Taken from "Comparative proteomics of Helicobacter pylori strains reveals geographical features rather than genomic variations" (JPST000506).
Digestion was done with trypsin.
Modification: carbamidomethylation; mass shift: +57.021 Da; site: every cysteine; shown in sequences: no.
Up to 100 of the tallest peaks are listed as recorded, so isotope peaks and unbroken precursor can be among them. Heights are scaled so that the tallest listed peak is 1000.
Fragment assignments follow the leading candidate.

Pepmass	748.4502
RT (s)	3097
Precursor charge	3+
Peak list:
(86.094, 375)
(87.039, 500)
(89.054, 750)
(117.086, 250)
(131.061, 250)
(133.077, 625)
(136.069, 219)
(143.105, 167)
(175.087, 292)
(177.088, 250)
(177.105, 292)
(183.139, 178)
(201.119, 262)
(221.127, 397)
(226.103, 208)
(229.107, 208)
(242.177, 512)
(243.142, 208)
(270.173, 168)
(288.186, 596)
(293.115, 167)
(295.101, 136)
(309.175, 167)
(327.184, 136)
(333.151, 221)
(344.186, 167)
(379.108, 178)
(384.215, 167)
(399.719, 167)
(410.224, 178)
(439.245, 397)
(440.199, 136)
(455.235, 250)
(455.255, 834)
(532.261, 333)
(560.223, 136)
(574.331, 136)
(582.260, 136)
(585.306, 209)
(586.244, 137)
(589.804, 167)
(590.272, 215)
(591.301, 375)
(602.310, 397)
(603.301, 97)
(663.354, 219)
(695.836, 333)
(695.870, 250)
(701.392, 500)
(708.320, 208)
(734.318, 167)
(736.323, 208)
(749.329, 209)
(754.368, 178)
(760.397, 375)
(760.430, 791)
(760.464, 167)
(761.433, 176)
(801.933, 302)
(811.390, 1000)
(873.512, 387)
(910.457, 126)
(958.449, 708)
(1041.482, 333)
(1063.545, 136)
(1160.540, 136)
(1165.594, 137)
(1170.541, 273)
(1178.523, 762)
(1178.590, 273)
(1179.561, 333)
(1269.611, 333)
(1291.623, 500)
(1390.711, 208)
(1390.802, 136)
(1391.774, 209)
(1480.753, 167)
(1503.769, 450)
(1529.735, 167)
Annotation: -
Proposed peptide: none found
Precursor neutral mass: 2242.329 Da